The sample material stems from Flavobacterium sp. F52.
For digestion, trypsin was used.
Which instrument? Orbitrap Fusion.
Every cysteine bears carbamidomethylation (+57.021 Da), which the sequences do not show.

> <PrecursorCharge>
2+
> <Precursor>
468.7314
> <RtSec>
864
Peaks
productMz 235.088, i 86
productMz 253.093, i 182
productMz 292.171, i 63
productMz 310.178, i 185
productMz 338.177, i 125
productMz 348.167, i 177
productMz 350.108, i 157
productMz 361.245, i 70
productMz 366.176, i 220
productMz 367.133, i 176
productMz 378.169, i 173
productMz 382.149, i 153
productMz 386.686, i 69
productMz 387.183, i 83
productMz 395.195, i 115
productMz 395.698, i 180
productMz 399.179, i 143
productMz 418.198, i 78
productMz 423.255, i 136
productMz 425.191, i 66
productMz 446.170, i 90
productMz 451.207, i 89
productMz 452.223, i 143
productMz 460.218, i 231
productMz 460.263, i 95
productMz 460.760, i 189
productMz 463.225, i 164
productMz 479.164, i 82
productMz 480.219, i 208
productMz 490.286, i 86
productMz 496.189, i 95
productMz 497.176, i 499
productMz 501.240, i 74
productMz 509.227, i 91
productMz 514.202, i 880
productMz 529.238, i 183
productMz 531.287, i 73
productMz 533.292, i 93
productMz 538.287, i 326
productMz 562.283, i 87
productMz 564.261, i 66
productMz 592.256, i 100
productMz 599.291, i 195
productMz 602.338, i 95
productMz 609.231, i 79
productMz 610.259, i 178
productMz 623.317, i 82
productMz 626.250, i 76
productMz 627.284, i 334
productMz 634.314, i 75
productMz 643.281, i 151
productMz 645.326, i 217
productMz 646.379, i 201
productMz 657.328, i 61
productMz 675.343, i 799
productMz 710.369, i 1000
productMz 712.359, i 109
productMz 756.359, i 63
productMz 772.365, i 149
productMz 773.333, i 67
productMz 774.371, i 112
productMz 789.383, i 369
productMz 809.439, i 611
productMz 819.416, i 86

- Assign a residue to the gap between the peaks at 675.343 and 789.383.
  The gap amounts to 114.040; the matching residue is asparagine (N) at residue mass 114.043.

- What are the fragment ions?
  310.18 (y2 +YK) | 423.26 (y3 +I) | 538.29 (y4 +D) | 675.34 (y5 +H) | 338.18 (y5 2+) | 789.38 (y6 +N) | 395.20 (y6 2+) | 399.18 (b3 +FNH) | 514.20 (b4 +D) | 627.28 (b5 +I) | 657.33 (y5-H2O) | 772.37 (y6-NH3) | 386.69 (y6-NH3 2+) | 382.15 (b3-NH3) | 496.19 (b4-H2O) | 497.18 (b4-NH3) | 610.26 (b5-NH3) | 773.33 (b6-NH3) | 599.29 (a5) | 460.22 (precursor-NH3 2+) | 253.09 (internal-HD) | 366.18 (internal-HDI) | 367.13 (internal-NHD) | 480.22 (internal-NHDI) | 529.24 (internal-HDIY)

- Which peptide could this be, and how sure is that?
  FNHDIYK
Conf.: 0.99

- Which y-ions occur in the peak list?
  y2, y3, y4, y5 and y6.

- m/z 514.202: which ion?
  m/z 514.202 corresponds to b4, i.e. the first 4 residues (FNHD), charge 1+.